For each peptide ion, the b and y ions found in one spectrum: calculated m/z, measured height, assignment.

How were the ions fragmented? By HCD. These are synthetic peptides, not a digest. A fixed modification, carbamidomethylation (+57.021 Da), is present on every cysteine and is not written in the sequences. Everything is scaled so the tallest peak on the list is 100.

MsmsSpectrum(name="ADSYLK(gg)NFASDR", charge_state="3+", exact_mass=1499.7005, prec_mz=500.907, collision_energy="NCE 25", mz=[175.119,187.071,224.611,274.103,290.146,298.145,355.167,377.178,396.698,437.167,448.215,453.719,476.236,527.254,532.778,550.251,595.283,614.309,657.826,709.326,715.339,792.389,906.432,951.464,1053.500,1064.548], intensity=[8,32,2,10,4,7,3,55,1,5,100,1,31,3,42,7,32,18,43,34,12,6,5,9,1,3], ion=["y1","b2","y4 2+","b3","y2","y5 2+","y6 2+","y3","b6 2+","b4","y4","b7 2+","y7 2+","b8 2+","y8 2+","b5","y5","y9 2+","y10 2+","y6","y11 2+","b6","b7","y7","b8","y8"])

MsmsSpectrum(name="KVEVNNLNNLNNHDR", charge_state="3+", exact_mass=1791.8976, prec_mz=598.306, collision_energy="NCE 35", mz=[175.119,214.106,228.171,271.128,290.146,328.149,342.687,357.213,384.691,427.205,441.712,456.282,498.734,513.272,541.248,555.276,569.814,570.325,612.297,655.291,669.319,684.367,718.853,768.375,783.374,797.452,832.909,882.418,911.495,996.461,1025.537,1109.545,1223.588], intensity=[50,3,9,4,21,9,8,13,6,24,4,9,6,5,35,5,2,17,3,100,7,44,4,37,7,12,4,43,11,49,13,9,3], ion=["y1","y3 2+","b2","y4 2+","y2","y5 2+","b6 2+","b3","y6 2+","y3","y7 2+","b4","y8 2+","b9 2+","y4","y9 2+","b10 2+","b5","y10 2+","y5","y11 2+","b6","y12 2+","y6","y13 2+","b7","y14 2+","y7","b8","y8","b9","y9","y10"])

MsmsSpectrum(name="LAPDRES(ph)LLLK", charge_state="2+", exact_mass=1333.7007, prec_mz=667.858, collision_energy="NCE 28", mz=[147.113,185.128,260.197,373.281,469.757,486.365,575.797,611.316,682.352,1075.518,1150.587,1188.602], intensity=[49,17,46,12,12,8,100,19,7,29,16,24], ion=["y1","b2","y2","y3","y7 2+","y4","y9 2+","y10 2+","b6","b9","y9","b10"])

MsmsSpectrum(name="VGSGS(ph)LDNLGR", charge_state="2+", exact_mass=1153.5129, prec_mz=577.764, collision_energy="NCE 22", mz=[157.097,175.119,232.140,244.129,301.151,345.224,459.267,499.719,528.229,574.294,687.378,696.260,854.377,911.398,923.387,998.430,1055.452], intensity=[36,20,48,29,10,19,38,88,100,69,40,20,19,21,9,29,31], ion=["b2","y1","y2","b3","b4","y3","y4","y9 2+","y10 2+","y5","y6","b7","y7","y8","b9","y9","y10"])

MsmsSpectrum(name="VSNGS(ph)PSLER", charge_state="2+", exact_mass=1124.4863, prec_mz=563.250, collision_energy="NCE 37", mz=[175.119,187.108,301.169,304.162,417.246,504.278,601.330,768.329,825.350,939.393,1026.425], intensity=[33,13,6,10,10,19,100,2,6,11,6], ion=["y1","b2","y5 2+","y2","y3","y4","y5","y6","y7","y8","y9"])

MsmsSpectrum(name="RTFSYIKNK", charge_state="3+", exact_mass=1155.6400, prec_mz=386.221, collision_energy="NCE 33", mz=[147.113,251.671,258.156,261.156,333.203,389.251,405.224,492.257,502.335,505.775,655.320,665.398,752.430,768.404,896.499], intensity=[16,3,42,87,6,53,61,100,29,3,45,6,3,8,2], ion=["y1","y4 2+","b2","y2","y5 2+","y3","b3","b4","y4","b8 2+","b5","y5","y6","b6","b7"])

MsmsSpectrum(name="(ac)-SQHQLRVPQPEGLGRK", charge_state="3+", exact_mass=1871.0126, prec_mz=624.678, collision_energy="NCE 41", mz=[147.113,198.087,303.214,360.235,378.722,395.167,396.709,446.243,473.319,491.277,494.770,523.226,530.341,558.799,618.862,636.310,659.383,675.404,739.434,756.436,792.411,807.963,884.495,891.480,981.548,1080.616,1116.591], intensity=[23,11,5,13,9,40,87,19,4,4,6,34,62,8,11,15,21,76,57,100,20,24,8,7,46,5,5], ion=["y1","b3 2+","y2","y3","y7 2+","b3","b6 2+","b7 2+","y4","y9 2+","b8 2+","b4","y5","b9 2+","y11 2+","b5","y6","y12 2+","y13 2+","y7","b6","y14 2+","y8","b7","y9","y10","b9"])

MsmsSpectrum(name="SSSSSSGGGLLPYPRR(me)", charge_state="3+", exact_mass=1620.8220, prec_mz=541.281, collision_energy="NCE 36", mz=[175.071,189.135,221.648,351.706,408.248,442.288,464.790,493.301,521.811,550.322,593.838,637.354,680.870,702.405,724.386,767.902,815.489], intensity=[40,48,2,28,14,5,2,14,34,81,95,100,83,39,81,10,4], ion=["b2","y1","y3 2+","y5 2+","y6 2+","y3","y7 2+","y8 2+","y9 2+","y10 2+","y11 2+","y12 2+","y13 2+","y5","y14 2+","y15 2+","y6"])

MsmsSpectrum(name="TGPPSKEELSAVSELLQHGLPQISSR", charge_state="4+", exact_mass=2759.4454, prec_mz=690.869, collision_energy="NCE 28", mz=[159.076,175.119,256.129,344.193,349.183,413.701,440.214,462.267,470.243,497.775,513.759,549.277,555.309,561.804,568.309,590.326,598.812,618.346,635.330,642.328,674.888,687.378,697.352,724.383,739.410,763.391,774.420,782.926,800.462,826.394,832.460,835.782,857.484,867.979,868.133,887.140,911.495,939.478,952.492,981.002,994.543,1026.510,1037.544,1097.547,1122.601,1196.616], intensity=[7,6,3,51,8,6,3,10,11,8,12,11,4,3,3,8,10,14,5,6,13,80,3,2,22,6,9,100,3,27,48,11,16,17,8,3,33,15,2,26,13,6,18,17,5,4], ion=["b2","y1","b3","y6 2+","y3","b8 2+","b5","y4","b9 2+","y9 2+","b10 2+","b11 2+","y15 3+","y10 2+","b6","y5","b12 2+","y11 2+","b18 3+","b13 2+","y12 2+","y6","b7","b21 3+","y13 2+","b15 2+","y21 3+","y14 2+","y7","b8","y15 2+","y23 3+","y8","y16 2+","y24 3+","y25 3+","y17 2+","b9","b18 2+","b19 2+","y9","b10","b20 2+","b11","y10","b12"])

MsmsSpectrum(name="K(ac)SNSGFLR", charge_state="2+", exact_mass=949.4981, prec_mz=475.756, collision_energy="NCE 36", mz=[175.119,258.145,288.203,372.188,435.271,492.293,579.325,693.368,780.400], intensity=[39,22,11,3,5,29,70,70,100], ion=["y1","b2","y2","b3","y3","y4","y5","y6","y7"])

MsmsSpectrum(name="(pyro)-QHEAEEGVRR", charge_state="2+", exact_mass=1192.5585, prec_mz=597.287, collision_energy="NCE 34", mz=[175.119,249.098,378.141,408.720,449.178,473.241,487.310,578.221,616.353,707.263,745.395,764.285,816.432,863.353,945.475,1019.454], intensity=[81,100,84,71,52,13,36,41,22,22,7,8,15,8,7,41], ion=["y1","b2","b3","y7 2+","b4","y8 2+","y4","b5","y5","b6","y6","b7","y7","b8","y8","b9"])